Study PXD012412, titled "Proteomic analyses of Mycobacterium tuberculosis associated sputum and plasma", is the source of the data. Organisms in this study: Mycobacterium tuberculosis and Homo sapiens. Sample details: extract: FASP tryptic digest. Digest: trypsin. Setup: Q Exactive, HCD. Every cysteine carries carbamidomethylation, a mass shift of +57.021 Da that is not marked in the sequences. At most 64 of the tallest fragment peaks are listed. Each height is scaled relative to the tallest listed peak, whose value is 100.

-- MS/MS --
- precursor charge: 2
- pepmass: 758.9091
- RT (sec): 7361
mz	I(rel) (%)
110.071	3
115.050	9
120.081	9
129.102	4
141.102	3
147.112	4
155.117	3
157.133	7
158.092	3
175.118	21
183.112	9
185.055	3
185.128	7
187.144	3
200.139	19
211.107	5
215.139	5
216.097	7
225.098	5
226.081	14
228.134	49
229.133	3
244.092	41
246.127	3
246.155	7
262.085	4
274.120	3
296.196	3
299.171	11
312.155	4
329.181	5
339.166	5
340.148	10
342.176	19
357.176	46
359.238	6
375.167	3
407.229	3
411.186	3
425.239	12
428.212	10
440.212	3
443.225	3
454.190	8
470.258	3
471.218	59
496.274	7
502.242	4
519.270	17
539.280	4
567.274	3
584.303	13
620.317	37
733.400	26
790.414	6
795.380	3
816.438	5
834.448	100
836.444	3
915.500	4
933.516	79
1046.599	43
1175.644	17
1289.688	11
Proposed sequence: [Carbamyl]-LALADGVTMQVTVR (0.35); else other (0.65)
Neutral mass: 1515.804 Da
Assignments: y1 = 175.118, y6 = 733.400, y7 = 834.448, y8 = 933.516, y12 = 1289.688, b2 = 228.134, b6 = 584.303, y1-NH3 = 158.092, y7-H2O = 816.438, y8-H2O = 915.500, a1 = 129.102, a2 = 200.139, int(ADG) = 244.092, int(QVT) = 329.181, int(LADG) = 357.176